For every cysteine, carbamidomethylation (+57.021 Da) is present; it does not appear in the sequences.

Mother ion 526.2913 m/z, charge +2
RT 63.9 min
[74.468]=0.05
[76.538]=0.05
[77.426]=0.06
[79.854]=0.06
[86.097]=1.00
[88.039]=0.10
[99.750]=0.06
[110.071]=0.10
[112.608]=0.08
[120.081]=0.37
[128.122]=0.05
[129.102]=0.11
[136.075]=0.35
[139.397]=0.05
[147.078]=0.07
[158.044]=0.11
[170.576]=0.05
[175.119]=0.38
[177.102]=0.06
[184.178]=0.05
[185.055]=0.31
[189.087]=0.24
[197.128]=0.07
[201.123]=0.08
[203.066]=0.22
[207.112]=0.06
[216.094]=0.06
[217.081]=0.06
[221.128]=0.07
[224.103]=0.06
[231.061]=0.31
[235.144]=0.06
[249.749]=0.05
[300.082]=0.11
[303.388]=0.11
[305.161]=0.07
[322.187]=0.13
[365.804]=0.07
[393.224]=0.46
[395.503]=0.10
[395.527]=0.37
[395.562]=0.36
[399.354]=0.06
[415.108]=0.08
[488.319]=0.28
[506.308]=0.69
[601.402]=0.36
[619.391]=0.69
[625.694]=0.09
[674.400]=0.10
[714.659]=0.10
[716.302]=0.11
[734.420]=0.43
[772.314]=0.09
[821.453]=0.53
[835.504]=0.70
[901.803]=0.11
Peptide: SESFLSILR
Confidence: 98%
Mods: none; Chemical formula: C47H78N12O15; Bond coverage: 4 of 8; From protein: Nuclear pore membrane glycoprotein gp210-related (A0A3Q0KNR4); Neutral mass: 1050.568 Da
Fragment ions: 86.10 is imm L/I | 120.08 is imm F | 175.12 is y1 | 189.09 is a2 | 217.08 is b2 | 488.32 is y4 | 601.40 is y5 | 835.50 is y7

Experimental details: The sample was prepared from Schistosoma mansoni. Conditions of this sample: material: esophageal fragment of adult worm; time: adult, 45 days after mouse infection. Proteolysis was carried out with trypsin. The measurements were made on Q Exactive HF.